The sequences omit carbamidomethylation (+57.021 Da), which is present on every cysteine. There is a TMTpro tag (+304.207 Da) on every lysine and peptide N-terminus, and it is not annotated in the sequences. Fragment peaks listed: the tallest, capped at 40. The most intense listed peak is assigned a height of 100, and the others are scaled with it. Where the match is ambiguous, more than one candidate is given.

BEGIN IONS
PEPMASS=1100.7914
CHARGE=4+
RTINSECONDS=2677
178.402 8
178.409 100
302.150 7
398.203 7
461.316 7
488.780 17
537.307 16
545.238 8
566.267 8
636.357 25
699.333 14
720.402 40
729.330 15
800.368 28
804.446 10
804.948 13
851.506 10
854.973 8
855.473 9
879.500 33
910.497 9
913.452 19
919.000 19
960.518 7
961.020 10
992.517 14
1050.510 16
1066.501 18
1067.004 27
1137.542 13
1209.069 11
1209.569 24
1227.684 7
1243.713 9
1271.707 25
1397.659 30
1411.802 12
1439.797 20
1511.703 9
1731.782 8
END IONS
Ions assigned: 566.267 is y4, 729.330 is y5 +Y, 800.368 is y6 +A, 913.452 is y7 +L, 1050.510 is y8 +H, 1137.542 is y9 +S, 1397.659 is y11 +PY, 699.333 is y11^2, 1511.703 is y12 +N, 1731.782 is y14 +GY, 1066.501 is y18^2, 1209.069 is y21^2 +PST, 461.316 is b1 +R, 879.500 is b5, 488.780 is b6^2 +P, 537.307 is b7^2 +P, 1271.707 is b9 +PT, 636.357 is b9^2, 1439.797 is b11 +PA, 720.402 is b11^2, 804.446 is b13^2 +PA, 854.973 is b14^2 +T, 919.000 is b15^2 +Q, 992.517 is b16^2 +M[+15.9949], 851.506 is a5, 1243.713 is a9, 1411.802 is a11, 302.150 is internal-PGF, 398.203 is internal-PATQ, 545.238 is internal-PATQM[+15.9949], 804.948 is b13^2 isotope, 855.473 is b14^2 isotope, 1067.004 is y18^2 isotope, 1209.569 is y21^2 isotope
Best candidate: RPSYAPPPTPAPATQM[+15.9949]PSTPGFVGYNPYSHLAYNNYR
Chance of being right: 99%
Modified residues: oxidation on M16
Theoretical neutral mass: 4399.1445 Da
Error: -1.8 ppm
Share of listed intensity explained: 80%
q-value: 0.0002
Neutral mass: 4399.136 Da

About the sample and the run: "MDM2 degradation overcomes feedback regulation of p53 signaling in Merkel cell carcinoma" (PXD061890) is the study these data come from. The sample derives from Homo sapiens. Enzyme: trypsin. Fragmentation by HCD; spectra measured on Orbitrap Fusion Lumos.